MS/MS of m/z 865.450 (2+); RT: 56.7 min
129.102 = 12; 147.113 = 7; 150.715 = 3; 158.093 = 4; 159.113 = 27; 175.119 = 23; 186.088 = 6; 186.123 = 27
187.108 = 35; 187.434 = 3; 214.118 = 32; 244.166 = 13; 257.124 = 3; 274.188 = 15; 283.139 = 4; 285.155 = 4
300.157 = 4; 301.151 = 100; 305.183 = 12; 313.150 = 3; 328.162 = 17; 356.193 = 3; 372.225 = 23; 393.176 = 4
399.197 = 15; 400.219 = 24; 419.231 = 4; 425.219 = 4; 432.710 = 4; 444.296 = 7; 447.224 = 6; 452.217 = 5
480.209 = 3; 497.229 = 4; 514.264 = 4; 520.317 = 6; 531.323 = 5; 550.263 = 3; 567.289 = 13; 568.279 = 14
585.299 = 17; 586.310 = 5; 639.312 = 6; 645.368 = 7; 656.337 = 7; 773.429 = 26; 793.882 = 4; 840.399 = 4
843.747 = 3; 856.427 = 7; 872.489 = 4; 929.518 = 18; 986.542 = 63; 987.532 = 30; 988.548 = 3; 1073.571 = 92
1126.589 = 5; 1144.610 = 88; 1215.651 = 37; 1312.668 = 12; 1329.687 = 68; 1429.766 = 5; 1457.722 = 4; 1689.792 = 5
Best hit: SVNVNAASGGVQNSGIVR isolated at M+1
Certainty: 0.90
Elemental formula: C70H121N25O26 | Bond coverage: 15 of 17 | Protein match: Protein NEDD1 (NEDD1, Q8NHV4) | Organism: Homo sapiens
Peak annotations:
ion	m/z
y1 +R	175.119
y2 +V	274.188
y4 +GI	444.296
y5 +S	531.323
y6 +N	645.368
y7 +Q	773.429
y8 +V	872.489
y9 +G	929.518
y10 +G	986.542
y11 +S	1073.571
y12 +A	1144.610
y13 +A	1215.651
y14 +N	1329.687
b2 +SV	187.108
b3 +N	301.151
b4 +V	400.219
b5 +N	514.264
b6 +A	585.299
b7 +A	656.337
y1-NH3	158.093
y12-H2O	1126.589
y14-NH3	1312.668
b3-H2O	283.139
b6-H2O	567.289
b6-NH3	568.279
b7-NH3	639.312
a2	159.113
a4	372.225
int. NA	186.088
int. VN-CO	186.123
int. VN	214.118
int. NAA	257.124
int. VNA	285.155
int. NVN	328.162
int. VNAA	356.193
int. NVNA	399.197

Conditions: The biological material was derived from Homo sapiens. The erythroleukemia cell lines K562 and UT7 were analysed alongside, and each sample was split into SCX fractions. Experimental condition: strain: UT-7; material: cultured cells; fraction: SCX fraction 2; method: Q Exactive, label-free. The digestion used trypsin. Fragmentation type: HCD.